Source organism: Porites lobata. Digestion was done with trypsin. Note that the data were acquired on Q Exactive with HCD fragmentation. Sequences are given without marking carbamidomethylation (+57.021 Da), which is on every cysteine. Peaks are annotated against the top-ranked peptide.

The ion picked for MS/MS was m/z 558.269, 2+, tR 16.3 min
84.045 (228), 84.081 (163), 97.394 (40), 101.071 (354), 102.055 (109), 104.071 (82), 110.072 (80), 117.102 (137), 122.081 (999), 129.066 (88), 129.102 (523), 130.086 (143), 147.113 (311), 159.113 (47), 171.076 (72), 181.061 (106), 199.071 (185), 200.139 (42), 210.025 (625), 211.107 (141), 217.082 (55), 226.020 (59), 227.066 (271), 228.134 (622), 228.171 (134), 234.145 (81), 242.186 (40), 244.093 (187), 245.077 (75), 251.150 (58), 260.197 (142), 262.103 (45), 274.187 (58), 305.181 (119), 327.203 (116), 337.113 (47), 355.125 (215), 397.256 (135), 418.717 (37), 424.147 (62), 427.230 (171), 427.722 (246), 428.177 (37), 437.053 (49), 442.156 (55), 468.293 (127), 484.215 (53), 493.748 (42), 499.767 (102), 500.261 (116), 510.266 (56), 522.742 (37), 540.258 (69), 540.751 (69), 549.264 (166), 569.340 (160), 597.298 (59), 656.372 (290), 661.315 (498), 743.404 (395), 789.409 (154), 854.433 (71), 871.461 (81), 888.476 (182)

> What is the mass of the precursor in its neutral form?
With 1.00728 as the proton mass, (m/z − 1.00728) × 2 = 1114.523 Da.

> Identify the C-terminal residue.
Lysine (K).

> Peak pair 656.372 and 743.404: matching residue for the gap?
Peak-to-peak difference 87.032; matches serine (S), residue mass 87.032.

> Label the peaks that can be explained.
{"147.11": "y1 +K", "260.20": "y2 +L", "397.26": "y3 +H", "468.29": "y4 +A", "569.34": "y5 +T", "656.37": "y6 +S", "743.40": "y7 +S", "871.46": "y8 +Q", "493.75": "y9^2 +D", "245.08": "b2 +ED", "129.10": "y1-H2O", "130.09": "y1-NH3", "242.19": "y2-H2O", "854.43": "y8-NH3", "427.23": "y8-H2O^2", "427.72": "y8-NH3^2", "227.07": "b2-H2O", "355.13": "b3-H2O", "442.16": "b4-H2O", "102.06": "a1", "217.08": "a2", "549.26": "prec-H2O^2", "84.05": "E-H2O immonium", "84.08": "K-NH3 immonium", "101.07": "Q immonium", "110.07": "H immonium"}

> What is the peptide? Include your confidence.
EDQSSTAHLK
Probability correct: 99%
Not ruled out: none in contention
Apparently also in the isolation window: VQVKPSGDASK, 2+, precursor 558.31. Ions: b2 228.13, y2 234.15, y3 305.18, b3 327.20, y7 661.32, y8 789.41, y9 888.48